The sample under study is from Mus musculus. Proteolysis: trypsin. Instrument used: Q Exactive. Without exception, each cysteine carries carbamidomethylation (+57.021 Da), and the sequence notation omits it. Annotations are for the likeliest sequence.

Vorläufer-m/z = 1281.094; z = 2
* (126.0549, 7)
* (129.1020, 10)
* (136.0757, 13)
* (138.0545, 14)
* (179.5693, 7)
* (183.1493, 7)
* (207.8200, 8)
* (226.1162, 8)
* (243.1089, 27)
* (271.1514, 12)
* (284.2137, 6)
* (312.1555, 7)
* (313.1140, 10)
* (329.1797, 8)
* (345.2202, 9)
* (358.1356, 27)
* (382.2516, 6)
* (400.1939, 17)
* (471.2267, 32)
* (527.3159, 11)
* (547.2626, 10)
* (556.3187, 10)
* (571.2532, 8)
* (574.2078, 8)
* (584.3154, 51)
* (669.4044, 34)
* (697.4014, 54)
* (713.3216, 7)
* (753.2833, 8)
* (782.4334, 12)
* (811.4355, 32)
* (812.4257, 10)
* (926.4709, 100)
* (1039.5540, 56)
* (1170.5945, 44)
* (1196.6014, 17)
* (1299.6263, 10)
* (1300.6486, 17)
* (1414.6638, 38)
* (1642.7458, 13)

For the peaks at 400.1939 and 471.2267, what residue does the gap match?
The gap equals 71.0328 and corresponds to alanine (A), which has a residue mass of 71.0371.

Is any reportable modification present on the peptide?
None.

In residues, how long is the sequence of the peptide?
22 residues long.

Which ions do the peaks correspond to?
{"b8": 926.4709, "b9": 1039.5540, "b6": 697.4014, "b5": 584.3154, "b10": 1170.5945, "b12": 1414.6638, "a6": 669.4044, "b7": 811.4355, "b4": 471.2267, "int. NQ": 243.1089, "int. NQD": 358.1356, "b3": 400.1939, "b2": 271.1514, "b11": 1299.6263, "a5": 556.3187, "y3-18": 329.1797}

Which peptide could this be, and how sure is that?
RNEALINDIMEDLDTNQDNQLS - 99%

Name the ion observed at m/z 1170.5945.
It is b10 at m/z 1170.5945: the first 10 residues (RNEALINDIM), charge 1+.